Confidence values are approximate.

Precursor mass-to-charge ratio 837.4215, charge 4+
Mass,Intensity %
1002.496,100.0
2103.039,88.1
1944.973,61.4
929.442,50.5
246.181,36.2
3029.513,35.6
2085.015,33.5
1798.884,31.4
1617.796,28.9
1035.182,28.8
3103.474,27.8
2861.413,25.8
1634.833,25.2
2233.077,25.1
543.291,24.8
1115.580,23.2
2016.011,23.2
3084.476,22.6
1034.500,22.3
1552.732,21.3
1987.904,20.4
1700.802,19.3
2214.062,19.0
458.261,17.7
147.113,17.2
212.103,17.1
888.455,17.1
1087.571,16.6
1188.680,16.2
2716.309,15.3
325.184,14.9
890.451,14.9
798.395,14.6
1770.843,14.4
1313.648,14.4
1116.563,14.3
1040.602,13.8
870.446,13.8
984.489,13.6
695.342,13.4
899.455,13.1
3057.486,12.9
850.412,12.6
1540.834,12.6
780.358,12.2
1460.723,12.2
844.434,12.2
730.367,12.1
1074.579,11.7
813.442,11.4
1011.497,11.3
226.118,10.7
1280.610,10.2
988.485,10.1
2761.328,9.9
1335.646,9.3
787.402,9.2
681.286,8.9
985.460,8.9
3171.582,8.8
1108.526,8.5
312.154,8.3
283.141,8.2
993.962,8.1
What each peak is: nothing assigned
Ranking: no confident match
Observed mass: 3345.657 Da

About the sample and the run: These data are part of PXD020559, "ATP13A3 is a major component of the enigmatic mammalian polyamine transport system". Sampled organism(s): Cricetulus griseus. Experimental condition: strain: CHO cells; material: cells; extract: membrane fraction. Proteins were cut into peptides with trypsin. The experiment used Q Exactive HF as its mass spectrometer. Fragment m/z values are singly charged equivalents where a charge could be assigned, and as recorded otherwise.